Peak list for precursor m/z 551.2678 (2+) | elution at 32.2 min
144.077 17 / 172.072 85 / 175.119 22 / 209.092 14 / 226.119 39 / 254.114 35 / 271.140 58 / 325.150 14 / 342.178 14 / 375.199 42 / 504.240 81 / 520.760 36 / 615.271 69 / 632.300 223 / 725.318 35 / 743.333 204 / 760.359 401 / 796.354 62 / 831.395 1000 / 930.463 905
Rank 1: [+43.0058]-QVAQQEAER [0.80]
Neutral mass: 1100.521 Da
Interpreted peaks:
ion	m/z
y7	831.395
y8	930.463
y6	760.359
y5	632.300
y6-NH3	743.333
b1	172.072
y4	504.240
y5-NH3	615.271
b2	271.140
y3	375.199
b2-NH3	254.114
y1	175.119
a1	144.077
b3-NH3	325.150
b3	342.178

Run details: The sample material stems from Homo sapiens. Experimental condition: clinical group: ovarian cancer metastasis; extract: ECM enrichment, urea solubilization, trypsin digest. Protease for the digest: trypsin. Instrument | Q Exactive.